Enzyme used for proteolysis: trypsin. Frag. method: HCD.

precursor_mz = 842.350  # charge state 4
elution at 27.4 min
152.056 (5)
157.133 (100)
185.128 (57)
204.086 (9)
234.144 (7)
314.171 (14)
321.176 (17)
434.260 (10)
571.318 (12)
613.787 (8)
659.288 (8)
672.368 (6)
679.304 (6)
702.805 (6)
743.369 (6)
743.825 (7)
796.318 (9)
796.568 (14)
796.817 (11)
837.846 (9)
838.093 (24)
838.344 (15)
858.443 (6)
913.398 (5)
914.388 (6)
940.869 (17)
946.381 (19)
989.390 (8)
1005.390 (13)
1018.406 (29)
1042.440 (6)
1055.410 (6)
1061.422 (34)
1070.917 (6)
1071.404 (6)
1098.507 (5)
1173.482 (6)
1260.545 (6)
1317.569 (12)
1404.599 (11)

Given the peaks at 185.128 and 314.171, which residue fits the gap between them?
The separation is 129.043, consistent with glutamate (E) at residue mass 129.043.

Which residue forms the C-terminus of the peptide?
It is lysine (K).

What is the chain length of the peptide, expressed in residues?
30 residues in total.

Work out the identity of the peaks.
y(2) +SK = 234.144, y(3) +S = 321.176, y(4) +L = 434.260, y(5) +H = 571.318, y(6) +T = 672.368, y(7) +W = 858.443, y(11) = 1260.545, y(12) +G = 1317.569, y(12)++ = 659.288, y(13) +S = 1404.599, y(13)++ = 702.805, y(17)++ = 940.869, y(18)++ +E = 1005.390, y(19)++ +M = 1070.917, y(25)+++ = 946.381, y(26)+++ +E = 989.390, y(27)+++ +S = 1018.406, y(28)+++ +E = 1061.422, y(28)++++ = 796.318, b(2) +AL = 185.128, b(3) +E = 314.171, b(7) = 743.369, b(10) +PEE = 1098.507, b(11)++ +Q = 613.787, b(12)++ +M = 679.304, b(13)++ +E = 743.825, a(2) = 157.133, precursor-H2O++++ = 837.846, precursor-NH3++++ = 838.093, y(28)++++ 13C = 796.568, y(28)++++ 13C2 = 796.817, precursor-NH3++++ 13C = 838.344

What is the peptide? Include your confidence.
ALESEGRPEEQMESDNC[Carbamidomethyl]SGGDDDWTHLSSK (confident, 99%)